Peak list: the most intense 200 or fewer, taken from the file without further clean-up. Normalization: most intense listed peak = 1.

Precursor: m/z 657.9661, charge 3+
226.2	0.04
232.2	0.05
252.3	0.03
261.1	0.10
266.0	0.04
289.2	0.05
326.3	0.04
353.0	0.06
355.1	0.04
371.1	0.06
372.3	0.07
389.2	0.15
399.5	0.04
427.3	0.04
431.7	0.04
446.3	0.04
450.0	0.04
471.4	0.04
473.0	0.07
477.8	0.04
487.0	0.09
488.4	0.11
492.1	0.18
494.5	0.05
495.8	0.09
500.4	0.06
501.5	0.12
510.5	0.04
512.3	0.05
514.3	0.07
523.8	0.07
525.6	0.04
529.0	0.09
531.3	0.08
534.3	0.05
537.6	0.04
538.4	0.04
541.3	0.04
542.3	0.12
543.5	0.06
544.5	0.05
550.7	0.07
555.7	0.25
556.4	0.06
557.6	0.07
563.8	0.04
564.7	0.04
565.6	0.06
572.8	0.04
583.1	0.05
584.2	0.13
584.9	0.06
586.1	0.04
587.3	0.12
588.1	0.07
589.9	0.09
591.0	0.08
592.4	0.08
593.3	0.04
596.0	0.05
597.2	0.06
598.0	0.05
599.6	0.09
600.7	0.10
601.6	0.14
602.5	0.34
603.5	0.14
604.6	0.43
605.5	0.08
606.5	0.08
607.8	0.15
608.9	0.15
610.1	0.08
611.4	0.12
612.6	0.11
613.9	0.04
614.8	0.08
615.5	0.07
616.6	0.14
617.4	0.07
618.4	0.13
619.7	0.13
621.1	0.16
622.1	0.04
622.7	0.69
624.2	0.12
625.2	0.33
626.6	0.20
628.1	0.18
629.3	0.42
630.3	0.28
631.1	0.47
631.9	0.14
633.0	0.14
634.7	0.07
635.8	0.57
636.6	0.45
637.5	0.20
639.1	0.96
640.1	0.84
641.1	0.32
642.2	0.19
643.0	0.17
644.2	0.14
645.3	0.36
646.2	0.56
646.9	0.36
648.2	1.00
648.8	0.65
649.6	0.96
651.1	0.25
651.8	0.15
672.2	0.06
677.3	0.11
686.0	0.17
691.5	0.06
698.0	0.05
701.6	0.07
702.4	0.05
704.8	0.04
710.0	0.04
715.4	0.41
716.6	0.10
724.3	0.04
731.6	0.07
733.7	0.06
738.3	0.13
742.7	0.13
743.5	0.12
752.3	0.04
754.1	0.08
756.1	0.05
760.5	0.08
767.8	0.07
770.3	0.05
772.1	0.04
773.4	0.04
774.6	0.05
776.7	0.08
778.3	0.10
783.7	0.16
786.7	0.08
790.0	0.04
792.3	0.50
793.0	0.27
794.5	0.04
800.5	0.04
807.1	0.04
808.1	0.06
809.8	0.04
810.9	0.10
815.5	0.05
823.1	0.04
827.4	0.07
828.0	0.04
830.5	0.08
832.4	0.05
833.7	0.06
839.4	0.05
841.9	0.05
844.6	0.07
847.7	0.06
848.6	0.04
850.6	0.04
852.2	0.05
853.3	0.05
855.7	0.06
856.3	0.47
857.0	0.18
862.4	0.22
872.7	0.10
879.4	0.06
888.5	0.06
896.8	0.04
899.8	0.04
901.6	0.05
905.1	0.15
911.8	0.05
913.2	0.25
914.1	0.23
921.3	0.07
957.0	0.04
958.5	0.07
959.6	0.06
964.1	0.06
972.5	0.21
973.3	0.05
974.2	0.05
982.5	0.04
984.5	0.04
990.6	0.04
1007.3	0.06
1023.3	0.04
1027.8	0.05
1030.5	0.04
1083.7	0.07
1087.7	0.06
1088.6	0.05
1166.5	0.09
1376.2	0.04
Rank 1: M[Oxidation]SMK[Oxidation]EVDEQM[Oxidation]LNVQNK
Confidence: tentative, 50%
Other contenders: MSM[Oxidation]K[Oxidation]EVDEQM[Oxidation]LNVQNK - tentative, 50%
Positional isomers that this scan does not fully resolve.
Measured neutral mass: 1970.876 Da
Fragment annotation, taking the likeliest candidate: 639.1 = b5 | 792.3 = b13(2+) | 856.3 = b14(2+) | 629.3 = b10(2+) | 715.4 = y6 | 602.5 = y5 | 913.2 = y15(2+) or b15(2+) | 555.7 = b9(2+) | 862.4 = y7 | 492.1 = b8(2+) or b4-H2O | 686.0 = b11(2+) | 389.2 = y3 | 603.5 = y5+i | 742.7 = b12(2+) | 738.3 = b6 | 488.4 = y4 | 716.6 = y6+i | 261.1 = y2 | 495.8 = y8(2+) | 990.6 = y8 | 982.5 = b8

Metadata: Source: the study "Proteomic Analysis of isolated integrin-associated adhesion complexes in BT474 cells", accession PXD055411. This one is from Homo sapiens. The sample: strain: BT474; material: isolated integrin-associated adhesion complexes. The instrument used was LTQ FT. MS2 resolution: low (0.5 m/z tolerance).